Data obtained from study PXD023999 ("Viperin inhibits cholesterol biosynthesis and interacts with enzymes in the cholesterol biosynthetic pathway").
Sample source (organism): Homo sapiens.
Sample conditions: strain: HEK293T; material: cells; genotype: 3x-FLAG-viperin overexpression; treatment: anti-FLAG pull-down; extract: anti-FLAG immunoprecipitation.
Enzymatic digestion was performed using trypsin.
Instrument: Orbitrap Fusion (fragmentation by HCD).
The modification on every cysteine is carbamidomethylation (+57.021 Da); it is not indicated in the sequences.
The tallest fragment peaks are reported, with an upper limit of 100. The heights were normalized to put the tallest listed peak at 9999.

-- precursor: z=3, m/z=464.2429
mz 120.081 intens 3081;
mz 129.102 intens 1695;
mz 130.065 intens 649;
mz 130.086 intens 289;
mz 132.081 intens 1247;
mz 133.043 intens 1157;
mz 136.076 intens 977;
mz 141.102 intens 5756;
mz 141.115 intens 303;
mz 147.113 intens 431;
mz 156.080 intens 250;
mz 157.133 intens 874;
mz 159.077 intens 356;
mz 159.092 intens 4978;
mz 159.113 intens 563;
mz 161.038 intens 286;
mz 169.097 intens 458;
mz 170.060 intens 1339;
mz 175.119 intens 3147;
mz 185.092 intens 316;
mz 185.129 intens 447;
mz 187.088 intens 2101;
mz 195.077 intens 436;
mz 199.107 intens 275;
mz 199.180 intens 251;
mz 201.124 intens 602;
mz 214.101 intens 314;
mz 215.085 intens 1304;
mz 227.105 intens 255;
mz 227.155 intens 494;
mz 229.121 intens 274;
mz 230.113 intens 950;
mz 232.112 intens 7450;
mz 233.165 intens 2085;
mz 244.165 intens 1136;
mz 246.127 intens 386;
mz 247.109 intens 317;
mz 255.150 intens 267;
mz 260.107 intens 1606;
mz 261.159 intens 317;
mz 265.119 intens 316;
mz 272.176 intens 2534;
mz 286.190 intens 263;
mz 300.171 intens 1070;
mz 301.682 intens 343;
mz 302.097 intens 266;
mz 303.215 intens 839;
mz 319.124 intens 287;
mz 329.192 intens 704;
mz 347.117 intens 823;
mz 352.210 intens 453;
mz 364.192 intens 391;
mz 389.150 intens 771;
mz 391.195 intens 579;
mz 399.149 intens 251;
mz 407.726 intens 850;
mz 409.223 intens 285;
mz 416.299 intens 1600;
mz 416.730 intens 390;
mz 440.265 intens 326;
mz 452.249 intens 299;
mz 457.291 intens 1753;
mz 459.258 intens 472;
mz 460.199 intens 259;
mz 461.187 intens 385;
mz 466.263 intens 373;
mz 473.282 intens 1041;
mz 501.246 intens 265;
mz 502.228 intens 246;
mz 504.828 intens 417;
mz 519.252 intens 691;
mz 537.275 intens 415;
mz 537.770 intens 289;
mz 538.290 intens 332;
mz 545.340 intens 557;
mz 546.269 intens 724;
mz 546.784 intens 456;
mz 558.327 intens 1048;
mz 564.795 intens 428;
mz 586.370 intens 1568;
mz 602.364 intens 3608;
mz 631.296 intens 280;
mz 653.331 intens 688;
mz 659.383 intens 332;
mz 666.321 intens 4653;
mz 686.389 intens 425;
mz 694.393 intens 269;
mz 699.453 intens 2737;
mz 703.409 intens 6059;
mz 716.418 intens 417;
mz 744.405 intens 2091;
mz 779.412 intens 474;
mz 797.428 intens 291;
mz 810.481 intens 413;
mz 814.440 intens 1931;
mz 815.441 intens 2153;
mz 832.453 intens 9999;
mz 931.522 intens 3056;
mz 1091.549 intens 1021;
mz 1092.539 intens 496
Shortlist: {"LWCVETGEIKR": "almost certain, 99%"}
Modifications: only the fixed ones | Chemical formula: C61H99N17O18S | Precursor error: -0.4 ppm | Explained intensity: 50% | Bond coverage: 9 of 10 | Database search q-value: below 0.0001 | Protein: Target of rapamycin complex subunit LST8 (MLST8, Q9BVC4) | Position in protein: 296-306
Identified fragments: 832.45 is y7; 232.11 is int CV-CO; 703.41 is y6; 159.09 is imm(W); 602.36 is y5; 175.12 is y1; 931.52 is y8; 272.18 is a2; 814.44 is y7-H2O; 260.11 is int CV; 416.30 is y3; 133.04 is imm(C(cam)); 300.17 is b2; 1091.55 is y9; 407.73 is y7-H2O(2+); 303.22 is y2; 347.12 is int WC; 389.15 is int CVE; 201.12 is int VE-CO; 545.34 is y4; 352.21 is y6(2+); 686.39 is y6-NH3; 537.28 is y9-H2O(2+); 416.73 is y7(2+); 466.26 is y8(2+); 159.08 is int TG; 301.68 is y5(2+); 537.77 is y9-NH3(2+); 319.12 is int WC-CO; 229.12 is int VE; 286.19 is y2-NH3; 460.20 is b3